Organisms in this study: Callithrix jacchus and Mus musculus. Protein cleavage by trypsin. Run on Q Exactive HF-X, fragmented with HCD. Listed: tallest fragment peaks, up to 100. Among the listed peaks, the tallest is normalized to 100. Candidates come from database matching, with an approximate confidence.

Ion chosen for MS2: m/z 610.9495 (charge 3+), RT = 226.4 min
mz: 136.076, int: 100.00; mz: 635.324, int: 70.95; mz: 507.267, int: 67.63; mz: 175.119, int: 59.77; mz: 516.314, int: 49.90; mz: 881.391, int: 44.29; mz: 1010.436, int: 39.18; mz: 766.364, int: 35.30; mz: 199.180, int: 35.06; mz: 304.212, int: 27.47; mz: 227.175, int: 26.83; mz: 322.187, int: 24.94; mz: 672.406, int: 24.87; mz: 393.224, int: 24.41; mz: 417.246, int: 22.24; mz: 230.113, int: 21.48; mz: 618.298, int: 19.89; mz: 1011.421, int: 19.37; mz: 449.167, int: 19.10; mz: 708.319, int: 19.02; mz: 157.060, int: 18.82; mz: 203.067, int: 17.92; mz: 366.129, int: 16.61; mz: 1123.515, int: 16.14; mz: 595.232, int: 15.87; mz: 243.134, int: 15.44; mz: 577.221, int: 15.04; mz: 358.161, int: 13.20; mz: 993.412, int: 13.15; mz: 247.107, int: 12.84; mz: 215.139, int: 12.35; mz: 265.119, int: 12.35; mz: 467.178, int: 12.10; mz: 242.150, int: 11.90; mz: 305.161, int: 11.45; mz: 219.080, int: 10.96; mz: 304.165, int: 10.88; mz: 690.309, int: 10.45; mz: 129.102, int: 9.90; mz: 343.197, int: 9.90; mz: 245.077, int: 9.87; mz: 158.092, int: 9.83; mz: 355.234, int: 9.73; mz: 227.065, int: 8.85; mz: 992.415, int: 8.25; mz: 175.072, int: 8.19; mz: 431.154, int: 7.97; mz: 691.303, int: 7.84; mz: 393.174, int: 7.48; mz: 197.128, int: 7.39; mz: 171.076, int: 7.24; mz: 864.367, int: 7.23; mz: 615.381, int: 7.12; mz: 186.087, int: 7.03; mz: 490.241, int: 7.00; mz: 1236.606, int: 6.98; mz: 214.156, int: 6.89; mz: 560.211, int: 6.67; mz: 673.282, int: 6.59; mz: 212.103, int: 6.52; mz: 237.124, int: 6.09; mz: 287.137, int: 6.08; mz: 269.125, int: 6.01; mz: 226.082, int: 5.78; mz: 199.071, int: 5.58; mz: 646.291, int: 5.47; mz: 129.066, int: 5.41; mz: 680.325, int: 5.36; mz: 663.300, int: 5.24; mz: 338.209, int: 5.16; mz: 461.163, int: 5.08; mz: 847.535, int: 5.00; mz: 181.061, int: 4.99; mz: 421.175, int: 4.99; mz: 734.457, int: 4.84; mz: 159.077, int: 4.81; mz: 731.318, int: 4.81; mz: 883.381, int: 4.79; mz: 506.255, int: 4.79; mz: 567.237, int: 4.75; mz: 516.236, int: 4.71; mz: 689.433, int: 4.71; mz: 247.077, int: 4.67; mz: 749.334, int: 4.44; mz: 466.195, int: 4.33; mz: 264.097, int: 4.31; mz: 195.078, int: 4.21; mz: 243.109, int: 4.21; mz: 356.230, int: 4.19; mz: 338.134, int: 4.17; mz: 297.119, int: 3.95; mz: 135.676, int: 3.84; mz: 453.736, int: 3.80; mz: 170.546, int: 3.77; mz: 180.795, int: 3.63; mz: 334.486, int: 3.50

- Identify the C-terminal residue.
  Arginine (R).

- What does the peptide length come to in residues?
  Peptide length = 15 residues.

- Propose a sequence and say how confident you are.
  1) SDYTQLLEDMQNAFR, 99%

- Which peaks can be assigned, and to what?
  175.119 = y1; 322.187 = y2; 393.224 = y3; 507.267 = y4; 635.324 = y5; 766.364 = y6; 881.391 = y7; 1010.436 = y8; 1123.515 = y9; 1236.606 = y10; 203.067 = b2; 366.129 = b3; 467.178 = b4; 595.232 = b5; 708.319 = b6; 158.092 = y1-NH3; 305.161 = y2-NH3; 490.241 = y4-NH3; 618.298 = y5-NH3; 749.334 = y6-NH3; 864.367 = y7-NH3; 993.412 = y8-NH3; 449.167 = b4-H2O; 577.221 = b5-H2O; 690.309 = b6-H2O; 175.072 = a2; 338.134 = a3; 567.237 = a5; 680.325 = a6; 186.087 = int(NA); 199.180 = int(LL-CO); 212.103 = int(TQ-H2O); 214.156 = int(QL-CO); 215.139 = int(LE-CO); 227.065 = int(ED-H2O); 227.175 = int(LL); 230.113 = int(TQ); 237.124 = int(YT-CO); 242.150 = int(QL); 243.109 = int(QN); 243.134 = int(LE); 245.077 = int(ED); 247.107 = int(YT-H2O); 265.119 = int(YT); 343.197 = int(TQL); 355.234 = int(QLL); 358.161 = int(LED); 393.174 = int(YTQ); 136.076 = immonium Y

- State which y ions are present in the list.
  y1, y2, y3, y4, y5, y6, y7, y8, y9 and y10.